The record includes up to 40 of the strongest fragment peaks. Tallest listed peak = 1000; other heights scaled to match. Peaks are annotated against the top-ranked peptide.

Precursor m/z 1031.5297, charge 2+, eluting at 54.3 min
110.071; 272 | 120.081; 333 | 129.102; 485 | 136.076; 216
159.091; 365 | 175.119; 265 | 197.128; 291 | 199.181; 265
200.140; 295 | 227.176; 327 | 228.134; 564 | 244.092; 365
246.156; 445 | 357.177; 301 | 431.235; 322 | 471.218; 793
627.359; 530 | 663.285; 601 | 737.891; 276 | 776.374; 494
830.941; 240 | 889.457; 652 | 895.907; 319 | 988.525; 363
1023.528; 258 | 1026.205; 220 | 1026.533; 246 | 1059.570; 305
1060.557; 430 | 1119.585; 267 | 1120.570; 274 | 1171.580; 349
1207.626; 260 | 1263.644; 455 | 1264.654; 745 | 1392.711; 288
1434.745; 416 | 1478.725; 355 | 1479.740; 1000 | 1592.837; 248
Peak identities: 175.119 y1 +R; 246.156 y2 +A; 663.285 y6; 776.374 y7 +L; 889.457 y8 +L; 988.525 y9 +V; 1059.570 y10 +A; 1263.644 y12 +GF; 228.134 b2 +NL; 471.218 b4 +NE; 200.140 a2; 357.177 internal-LNE; 120.081 immonium F
Hits:
1. NLNEISQGFAVLLGNMDAR	90%
Calculated mass: 2061.0313 Da | Protein: TolC family protein (Amuc_0354, B2UMY7) | Protein positions: 215-233 | Organism: Akkermansia muciniphila | Residues whose order the peaks leave open: N1-L2, N3-E4, I5-Q7, G8-F9, G14-D17

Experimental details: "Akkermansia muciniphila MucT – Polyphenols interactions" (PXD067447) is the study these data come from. The origin of the sample is Akkermansia muciniphila ATCC BAA-835. Sample details: strain: MucT (ATCC BAA-835); material: cells; medium: basal medium; treatment: vehicle control; time: 12 h. Enzymatic digestion was performed using trypsin. Spectra were recorded on Orbitrap Exploris 480 using HCD fragmentation.